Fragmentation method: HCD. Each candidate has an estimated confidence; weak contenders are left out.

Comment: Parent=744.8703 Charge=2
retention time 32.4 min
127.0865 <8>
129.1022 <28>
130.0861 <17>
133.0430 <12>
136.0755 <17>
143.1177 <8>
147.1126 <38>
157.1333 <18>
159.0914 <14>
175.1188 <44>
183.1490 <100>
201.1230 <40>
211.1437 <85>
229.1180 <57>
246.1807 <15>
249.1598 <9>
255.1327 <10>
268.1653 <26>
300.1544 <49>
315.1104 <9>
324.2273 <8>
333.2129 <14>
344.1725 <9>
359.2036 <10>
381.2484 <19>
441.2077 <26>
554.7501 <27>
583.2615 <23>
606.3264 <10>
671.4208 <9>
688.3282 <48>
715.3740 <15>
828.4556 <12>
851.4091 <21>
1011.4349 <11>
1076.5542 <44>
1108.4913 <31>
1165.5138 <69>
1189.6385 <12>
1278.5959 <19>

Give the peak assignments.
147.1126 (y1+ +K) | 246.1807 (y2+ +V) | 333.2129 (y3+ +S) | 606.3264 (y5+ +C[+57.0215]L) | 851.4091 (y8+ +GGM) | 1011.4349 (y9+ +C[+57.0215]) | 1108.4913 (y10+ +P) | 554.7501 (y10++) | 1165.5138 (y11+ +G) | 583.2615 (y11++) | 1278.5959 (y12+ +I) | 688.3282 (y13++ +P) | 211.1437 (b2+ +IP) | 324.2273 (b3+ +I) | 381.2484 (b4+ +G) | 129.1022 (y1-H2O+) | 130.0861 (y1-NH3+) | 183.1490 (a2+) | 201.1230 (internal LS) | 268.1653 (internal PIG) | 315.1104 (internal GPC[+57.0215]) | 133.0430 (imm C(cam))

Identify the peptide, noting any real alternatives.
IPIGPC[+57.0215]GGMC[+57.0215]LSVK
Estimated confidence: 0.99

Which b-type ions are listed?
b2, b3 and b4.

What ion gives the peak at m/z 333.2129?
m/z 333.2129 is due to y3+, that is, the last 3 residues (SVK), charge 1+.